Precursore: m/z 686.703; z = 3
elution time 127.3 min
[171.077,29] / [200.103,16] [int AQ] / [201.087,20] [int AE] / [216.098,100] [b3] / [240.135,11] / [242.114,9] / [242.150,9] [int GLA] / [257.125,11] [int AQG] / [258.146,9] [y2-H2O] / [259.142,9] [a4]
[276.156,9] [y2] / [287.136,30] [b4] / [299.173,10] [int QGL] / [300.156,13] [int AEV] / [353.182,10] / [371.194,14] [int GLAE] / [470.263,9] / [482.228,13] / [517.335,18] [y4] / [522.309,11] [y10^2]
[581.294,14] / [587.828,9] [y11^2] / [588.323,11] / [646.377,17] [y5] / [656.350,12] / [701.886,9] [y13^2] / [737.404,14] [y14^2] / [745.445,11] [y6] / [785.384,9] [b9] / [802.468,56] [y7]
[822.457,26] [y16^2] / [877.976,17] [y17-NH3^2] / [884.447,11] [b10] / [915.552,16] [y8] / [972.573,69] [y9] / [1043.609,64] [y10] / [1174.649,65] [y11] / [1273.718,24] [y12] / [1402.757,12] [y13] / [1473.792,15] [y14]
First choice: SGAAQGLAEVMAGLGVEKLEK
Reliability: 99%
Elemental formula: C88H152N24O30S
Theoretical neutral mass: 2057.0827 Da
Explained intensity: 86%
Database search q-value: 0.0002
Residues whose order the peaks leave open: S1-A3, G6-L7, K18-L19, E20-K21

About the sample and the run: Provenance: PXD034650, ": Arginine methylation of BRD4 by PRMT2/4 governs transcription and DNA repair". In terms of species, the sample is from Homo sapiens. Cleaved with trypsin. Spectra from Orbitrap Fusion Lumos, fragmentation method HCD.